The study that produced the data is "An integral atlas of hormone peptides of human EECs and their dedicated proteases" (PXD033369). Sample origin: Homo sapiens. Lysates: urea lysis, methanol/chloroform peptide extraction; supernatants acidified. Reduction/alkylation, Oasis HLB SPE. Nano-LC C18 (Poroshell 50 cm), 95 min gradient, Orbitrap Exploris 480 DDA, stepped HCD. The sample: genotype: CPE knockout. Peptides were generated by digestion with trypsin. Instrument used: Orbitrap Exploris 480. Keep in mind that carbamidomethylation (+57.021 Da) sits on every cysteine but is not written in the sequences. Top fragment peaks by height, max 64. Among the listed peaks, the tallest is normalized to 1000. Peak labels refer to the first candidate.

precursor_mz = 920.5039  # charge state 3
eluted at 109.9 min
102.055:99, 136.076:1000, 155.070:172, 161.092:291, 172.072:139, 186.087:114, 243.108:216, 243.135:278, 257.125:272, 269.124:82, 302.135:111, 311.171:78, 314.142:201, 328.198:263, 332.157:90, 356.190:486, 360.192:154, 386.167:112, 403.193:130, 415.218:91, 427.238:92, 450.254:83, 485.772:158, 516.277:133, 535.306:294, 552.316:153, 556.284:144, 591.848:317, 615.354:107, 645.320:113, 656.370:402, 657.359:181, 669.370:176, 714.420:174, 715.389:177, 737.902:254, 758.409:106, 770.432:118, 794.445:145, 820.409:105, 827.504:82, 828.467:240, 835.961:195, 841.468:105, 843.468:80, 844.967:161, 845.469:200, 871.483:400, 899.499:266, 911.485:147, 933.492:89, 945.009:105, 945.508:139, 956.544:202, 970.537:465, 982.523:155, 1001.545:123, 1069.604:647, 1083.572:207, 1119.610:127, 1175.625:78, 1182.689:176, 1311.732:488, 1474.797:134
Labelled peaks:
- y2, 161.092
- y4, 332.157
- y5, 403.193
- y6, 516.277
- y7, 645.320
- y8, 758.409
- y9, 871.483
- b5, 356.190
- b7, 552.316
- b9, 828.467
- b10, 899.499
- b11, 970.537
- b12, 1069.604
- b13, 1182.689
- b14, 1311.732
- b15, 1474.797
- y3-18, 257.125
- y5-17, 386.167
- y10-18, 982.523
- a5, 328.198
- GN internal, 172.072
- NA internal, 186.087
- AGN internal, 243.108
- LE internal, 243.135
- TAE internal, 302.135
- PVY internal, 360.192
- LTAE internal, 415.218
- PVYLAA internal, 615.354
- imm(E), 102.055
- imm(Y), 136.076
First choice: VGAGAPVYLAAVLEYLTAEILELAGNAA (very high, 99%)
Mods: none
Theoretical neutral mass: 2758.4793 Da
Share of listed intensity explained: 58%
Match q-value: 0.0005
Residues whose order the peaks leave open: V1-A5, P6-V7, Y8-L9, L16-E19, G25-N26